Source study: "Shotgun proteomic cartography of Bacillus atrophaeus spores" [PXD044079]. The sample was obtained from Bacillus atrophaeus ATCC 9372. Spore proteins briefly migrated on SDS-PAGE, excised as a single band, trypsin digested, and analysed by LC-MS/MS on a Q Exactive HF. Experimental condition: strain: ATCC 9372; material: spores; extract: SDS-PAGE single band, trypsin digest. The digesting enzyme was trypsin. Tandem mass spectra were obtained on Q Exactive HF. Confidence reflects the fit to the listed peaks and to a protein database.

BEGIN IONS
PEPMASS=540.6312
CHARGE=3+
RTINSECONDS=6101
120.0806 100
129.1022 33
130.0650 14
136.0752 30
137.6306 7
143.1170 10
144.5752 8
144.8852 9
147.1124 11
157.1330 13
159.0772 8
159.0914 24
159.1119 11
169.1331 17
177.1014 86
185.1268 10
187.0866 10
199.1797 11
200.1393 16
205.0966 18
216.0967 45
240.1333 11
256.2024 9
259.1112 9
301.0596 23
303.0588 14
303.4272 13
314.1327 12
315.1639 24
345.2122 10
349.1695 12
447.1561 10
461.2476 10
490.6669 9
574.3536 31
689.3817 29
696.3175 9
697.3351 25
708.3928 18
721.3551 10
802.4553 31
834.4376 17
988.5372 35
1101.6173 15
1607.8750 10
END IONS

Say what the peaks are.
120.08 imm. F; 177.10 a2; 216.10 internal SQ; 988.54 y8; 129.10 y1-H2O; 574.35 y5; 802.46 y7; 689.38 y6; 159.09 imm. W; 315.16 internal SQV; 205.10 b2; 708.39 y12++; 1101.62 y9; 147.11 y1; 187.09 b2-H2O

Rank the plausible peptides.
GFSQVLWLDGIEKK, 99%

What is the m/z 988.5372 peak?
The ion at m/z 988.5372 is y8, corresponding to the last 8 residues (WLDGIEKK), charge 1+.

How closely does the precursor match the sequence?
-0.1 ppm, based on a calculated m/z of 540.6312.

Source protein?
Branched-chain-amino-acid aminotransferase (BATR1942_17230, A0ABM5M2D0), residues 216 to 229.